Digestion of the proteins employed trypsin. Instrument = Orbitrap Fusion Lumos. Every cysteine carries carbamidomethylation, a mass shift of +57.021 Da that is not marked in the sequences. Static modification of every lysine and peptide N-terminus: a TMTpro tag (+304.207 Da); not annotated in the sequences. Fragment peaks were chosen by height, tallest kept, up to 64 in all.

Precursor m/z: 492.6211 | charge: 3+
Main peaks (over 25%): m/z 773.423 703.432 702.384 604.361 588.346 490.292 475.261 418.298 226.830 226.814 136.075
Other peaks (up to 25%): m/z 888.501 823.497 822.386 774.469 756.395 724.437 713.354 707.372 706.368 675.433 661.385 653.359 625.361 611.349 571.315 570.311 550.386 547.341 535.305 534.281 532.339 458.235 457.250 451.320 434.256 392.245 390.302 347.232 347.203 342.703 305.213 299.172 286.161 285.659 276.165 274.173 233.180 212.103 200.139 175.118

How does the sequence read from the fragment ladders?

The precursor ion at m/z 492.6211 carries charge 3+, so its neutral mass is 1474.841 Da.

y series, read from the C-terminus, beginning at water plus a proton (19.018):
y1 175.118: +156.100 = R
y2 276.165: +101.047 = T
y3 347.203: +71.038 = A
y4 475.261: +128.058 = Q
y5 588.346: +113.085 = L/I
y6 702.384: +114.038 = N
y7 773.423: +71.039 = A
What is left from the last y ion to MH+: 702.43 = unidentified residues

b ions read from the N-terminal end; the starting point is a proton (1.007):
b1 418.298: +417.291 = L/I with the terminal +304.21
b2 547.341: +129.043 = E
b3 604.361: +57.020 = G
b4 703.432: +99.071 = V
b5 774.469: +71.037 = A
b6 888.501: +114.032 = N

The spectrum matches IEGVANLQATR, whose calculated mass is 1474.843 Da. The ladders do not distinguish L from I.

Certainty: firm, 99%
Annotation: 604.36 is b3, 475.26 is y4, 703.43 is b4, 702.38 is y6, 773.42 is y7, 418.30 is b1, 588.35 is y5, 347.20 is y3, 305.21 is cleaved tag, 756.40 is y7-NH3, 547.34 is b2, 888.50 is b6, 774.47 is b5, 675.43 is a4, 175.12 is y1, 571.32 is y5-NH3, 458.24 is y4-NH3, 390.30 is a1, 457.25 is y4-H2O, 286.16 is y5-NH3++, 276.17 is y2, 299.17 is int(ANL)